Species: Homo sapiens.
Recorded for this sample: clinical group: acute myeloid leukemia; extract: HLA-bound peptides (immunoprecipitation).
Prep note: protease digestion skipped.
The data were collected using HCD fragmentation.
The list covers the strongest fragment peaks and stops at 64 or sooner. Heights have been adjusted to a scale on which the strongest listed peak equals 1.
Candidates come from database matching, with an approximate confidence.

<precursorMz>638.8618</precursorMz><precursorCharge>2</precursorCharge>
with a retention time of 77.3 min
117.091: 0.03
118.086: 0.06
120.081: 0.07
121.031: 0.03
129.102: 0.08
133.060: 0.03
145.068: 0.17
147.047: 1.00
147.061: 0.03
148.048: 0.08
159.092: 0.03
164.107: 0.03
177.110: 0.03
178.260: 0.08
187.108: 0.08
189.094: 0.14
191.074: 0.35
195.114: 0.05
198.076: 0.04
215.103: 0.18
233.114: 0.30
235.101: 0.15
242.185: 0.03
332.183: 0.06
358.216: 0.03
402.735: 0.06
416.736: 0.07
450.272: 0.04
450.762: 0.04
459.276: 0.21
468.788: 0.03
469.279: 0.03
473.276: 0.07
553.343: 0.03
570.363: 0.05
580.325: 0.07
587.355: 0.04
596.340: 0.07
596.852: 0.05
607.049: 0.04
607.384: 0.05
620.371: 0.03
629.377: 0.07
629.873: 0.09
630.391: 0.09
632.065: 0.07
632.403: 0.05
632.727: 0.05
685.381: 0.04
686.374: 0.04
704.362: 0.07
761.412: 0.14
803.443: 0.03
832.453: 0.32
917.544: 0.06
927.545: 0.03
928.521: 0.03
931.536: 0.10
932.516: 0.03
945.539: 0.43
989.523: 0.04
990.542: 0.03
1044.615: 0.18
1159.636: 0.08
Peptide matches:
- KLKAEDFIVDV (confidence 0.99)
Mods: none
Molecular formula: C59H97N13O18
Monoisotopic mass: 1275.7075 Da
Error: +1.2 ppm
Bond coverage: 7 of 10
Organism: Homo sapiens
Precursor neutral mass: 1275.709 Da
Order not shown by the fragments: K1-L2, K3-E5
Fragment matches:
b8: 945.54
b7: 832.45
y2: 233.11
b9: 1044.62
y2-H2O: 215.10
b10: 1159.64
b7^2: 416.74
b10^2: 580.33
imm(F): 120.08
b8^2: 473.28
a8: 917.54
y3: 332.18
y1: 118.09
b5: 570.36
b6: 685.38
b5-NH3: 553.34
b8-NH3: 928.52
b2: 242.19
b8-H2O: 927.55